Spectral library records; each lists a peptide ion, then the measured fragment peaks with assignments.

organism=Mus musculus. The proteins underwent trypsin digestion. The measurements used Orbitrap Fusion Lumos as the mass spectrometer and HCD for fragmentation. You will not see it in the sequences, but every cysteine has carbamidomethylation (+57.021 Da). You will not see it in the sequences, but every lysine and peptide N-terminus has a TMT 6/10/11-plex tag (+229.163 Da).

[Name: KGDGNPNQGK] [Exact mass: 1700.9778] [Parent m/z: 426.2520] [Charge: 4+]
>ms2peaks
167.082 <5>
178.202 <10>
212.103 <8> (int NP)
230.170 <25> (tag ion)
272.176 <3>
328.196 <3>
344.250 <5>
369.703 <7>
376.276 <30> (y1)
380.242 <53> (b3++)
394.756 <3>
408.261 <4>
408.753 <32> (b4++)
417.266 <20>
433.297 <44> (y2)
443.264 <46>
451.777 <66>
457.261 <5> (b5-NH3++)
465.774 <100> (b5++)
514.301 <5> (b6++)
544.329 <12> (y3-NH3)
548.812 <3>
561.356 <15> (y3)
571.322 <4> (b7++)
604.360 <3>
605.359 <4>
641.346 <28>
658.372 <5> (y4-NH3)
669.340 <3>
675.398 <4> (y4)
728.393 <3>
730.403 <4>
731.402 <4>
738.398 <3>
748.428 <4>
772.415 <3>
773.413 <4>
775.424 <6>
776.423 <7>
930.539 <3> (b5)
$$$$
ID confidence: 0.99

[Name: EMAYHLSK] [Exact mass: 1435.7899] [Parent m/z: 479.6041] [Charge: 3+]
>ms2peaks
136.076 <15> (imm Y)
138.091 <4>
178.205 <1>
223.155 <5> (y2-H2O++)
230.170 <17> (tag ion)
248.181 <6>
251.150 <4> (int HL)
273.135 <2> (int YH-CO)
301.130 <2> (int YH)
303.145 <2>
309.189 <1>
331.218 <3> (a1)
357.229 <4> (y4++)
359.213 <15> (b1)
376.276 <18> (y1)
409.215 <1>
417.213 <5>
431.210 <5> (b5++)
445.298 <2> (y2-H2O)
462.259 <5> (a2)
462.305 <1>
463.308 <76> (y2)
473.293 <1>
473.329 <3>
490.254 <34> (b2)
533.296 <16> (a3)
558.382 <4> (y3-H2O)
561.291 <100> (b3)
567.842 <1>
572.397 <2>
573.400 <3>
576.362 <2>
576.392 <52> (y3)
636.372 <1>
660.432 <1>
696.359 <28> (a4)
713.451 <7> (y4)
724.354 <93> (b4)
833.418 <3> (a5)
861.413 <5> (b5)
$$$$
ID confidence: 0.99

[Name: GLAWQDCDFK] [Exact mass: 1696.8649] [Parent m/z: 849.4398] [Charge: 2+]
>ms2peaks
159.092 <7> (imm W)
178.202 <10>
186.153 <7>
188.160 <7>
230.170 <91> (tag ion)
259.197 <9> (a1)
287.192 <43> (b1)
372.281 <44> (a2)
376.276 <39> (y1)
400.276 <69> (b2)
443.318 <23> (a3)
471.313 <87> (b3)
523.345 <100> (y2)
629.398 <25> (a4)
638.372 <14> (y3)
657.393 <34> (b4)
674.419 <10>
757.456 <9> (a5)
785.451 <28> (b5)
798.402 <53> (y4)
900.478 <62> (b6)
913.429 <35> (y5)
1023.476 <8> (y6-H2O)
1024.461 <17> (y6-NH3)
1032.514 <7> (a7)
1041.488 <27> (y6)
1060.507 <8> (b7)
1175.535 <69> (b8)
1227.567 <35> (y7)
1294.609 <7> (a9)
1298.604 <23> (y8)
1322.604 <9> (b9)
1340.616 <8>
1468.710 <18>
1522.723 <8>
1525.732 <9>
1539.747 <23>
1540.746 <33>
1542.756 <32>
1543.754 <40>
$$$$
ID confidence: 0.99

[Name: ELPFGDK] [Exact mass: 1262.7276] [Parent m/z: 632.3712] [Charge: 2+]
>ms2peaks
173.150 <4>
176.159 <3>
178.200 <5>
186.153 <4>
188.159 <3>
217.134 <3>
230.170 <56> (tag ion)
331.218 <25> (a1)
359.213 <96> (b1)
376.276 <53> (y1)
396.727 <3> (y5++)
417.177 <5> (int PFGD)
444.302 <22> (a2)
472.297 <48> (b2)
491.303 <7> (y2)
548.325 <22> (y3)
569.350 <6> (b3)
623.366 <3> (p-H2O++)
634.320 <4>
635.318 <4>
636.320 <6>
638.327 <8>
688.423 <6> (a4)
695.393 <17> (y4)
716.418 <7> (b4)
773.440 <3> (b5)
774.434 <3> (y5-H2O)
791.447 <3>
792.446 <100> (y5)
834.456 <3>
888.466 <21> (b6)
905.529 <24> (y6)
906.477 <8>
1034.571 <9>
1088.585 <3>
1091.596 <5>
1105.608 <18>
1106.607 <24>
1108.619 <25>
1109.616 <36>
$$$$
ID confidence: 0.99